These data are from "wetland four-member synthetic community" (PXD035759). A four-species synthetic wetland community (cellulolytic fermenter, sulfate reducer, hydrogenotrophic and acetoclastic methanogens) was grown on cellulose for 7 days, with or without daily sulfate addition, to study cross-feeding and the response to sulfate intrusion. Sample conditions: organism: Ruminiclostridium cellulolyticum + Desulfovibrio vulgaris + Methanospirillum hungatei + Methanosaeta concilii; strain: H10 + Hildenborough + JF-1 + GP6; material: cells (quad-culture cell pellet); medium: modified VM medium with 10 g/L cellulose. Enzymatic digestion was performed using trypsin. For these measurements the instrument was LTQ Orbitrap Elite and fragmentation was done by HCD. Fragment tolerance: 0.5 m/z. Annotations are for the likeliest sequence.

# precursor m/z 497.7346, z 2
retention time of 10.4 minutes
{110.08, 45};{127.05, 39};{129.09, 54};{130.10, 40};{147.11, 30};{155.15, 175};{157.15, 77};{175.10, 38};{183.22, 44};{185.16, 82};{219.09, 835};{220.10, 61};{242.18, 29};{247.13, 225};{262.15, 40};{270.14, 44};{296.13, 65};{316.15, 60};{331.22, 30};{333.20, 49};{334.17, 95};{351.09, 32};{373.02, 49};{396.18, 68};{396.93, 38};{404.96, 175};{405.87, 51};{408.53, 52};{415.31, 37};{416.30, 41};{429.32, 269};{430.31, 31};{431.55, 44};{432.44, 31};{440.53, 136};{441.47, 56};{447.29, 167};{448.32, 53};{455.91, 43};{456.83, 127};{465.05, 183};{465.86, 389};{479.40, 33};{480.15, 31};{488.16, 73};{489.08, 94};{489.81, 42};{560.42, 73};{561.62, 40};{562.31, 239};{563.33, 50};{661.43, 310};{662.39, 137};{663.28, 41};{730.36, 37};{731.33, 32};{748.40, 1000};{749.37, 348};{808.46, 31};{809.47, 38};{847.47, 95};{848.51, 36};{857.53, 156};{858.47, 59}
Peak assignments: 157.15 [y1-H2O]; 175.10 [y1]; 219.09 [a2]; 247.13 [b2]; 262.15 [y2]; 331.22 [y6++]; 333.20 [y3]; 334.17 [b3]; 429.32 [y4-H2O]; 447.29 [y4]; 448.32 [y4 isotope]; 489.08 [prec-H2O++]; 562.31 [y5]; 563.33 [y5 isotope]; 661.43 [y6]; 730.36 [y7-H2O]; 748.40 [y7]; 749.37 [y7 isotope]; 847.47 [y8]; 848.51 [y8 isotope]
Peptide matches:
1. M[Oxidation]VSVDNASR [0.99]
Modifications: oxidation on M1 | Calculated mass: 993.4549 Da | Precursor error: -0.3 ppm | From protein: Large ribosomal subunit protein bL17 (rplQ, B8I809) | Position in protein: 101-109